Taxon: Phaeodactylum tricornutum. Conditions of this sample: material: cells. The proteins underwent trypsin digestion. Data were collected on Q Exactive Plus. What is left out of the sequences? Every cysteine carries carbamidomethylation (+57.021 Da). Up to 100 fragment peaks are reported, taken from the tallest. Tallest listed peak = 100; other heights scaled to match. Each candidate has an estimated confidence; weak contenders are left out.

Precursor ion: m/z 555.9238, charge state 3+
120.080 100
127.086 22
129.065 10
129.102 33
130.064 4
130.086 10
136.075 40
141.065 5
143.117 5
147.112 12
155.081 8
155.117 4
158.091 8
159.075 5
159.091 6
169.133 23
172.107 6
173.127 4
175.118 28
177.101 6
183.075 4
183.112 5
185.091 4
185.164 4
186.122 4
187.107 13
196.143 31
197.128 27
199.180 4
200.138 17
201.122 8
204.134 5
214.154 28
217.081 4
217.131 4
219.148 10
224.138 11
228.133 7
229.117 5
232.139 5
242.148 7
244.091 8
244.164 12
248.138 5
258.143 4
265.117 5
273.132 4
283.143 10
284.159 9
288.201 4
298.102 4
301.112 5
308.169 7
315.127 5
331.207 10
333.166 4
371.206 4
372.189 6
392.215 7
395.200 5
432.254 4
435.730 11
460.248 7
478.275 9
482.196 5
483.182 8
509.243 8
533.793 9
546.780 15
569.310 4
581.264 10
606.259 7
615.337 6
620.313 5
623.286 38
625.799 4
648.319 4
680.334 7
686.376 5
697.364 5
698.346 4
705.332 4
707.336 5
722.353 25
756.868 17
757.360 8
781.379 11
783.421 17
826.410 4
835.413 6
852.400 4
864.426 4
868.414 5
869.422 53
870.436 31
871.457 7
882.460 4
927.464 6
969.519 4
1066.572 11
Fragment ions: y1+ at 175.118 | y4+ at 432.254 | y5+ at 569.310 | y6+ at 697.364 | y7+ at 826.410 | y8+ at 927.464 | b2+ at 229.117 | y1-NH3+ at 158.091 | y6-NH3+ at 680.334 | a2+ at 201.122 | imm(Y) at 136.075
Candidate: IDMSEYTEQHSVAR
Reliability: 90%
Formula: C69H108N20O26S | Precursor error: +1.9 ppm | Intensity explained: 11% | Bond coverage: 7 of 13 | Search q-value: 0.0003 | Organism: Phaeodactylum tricornutum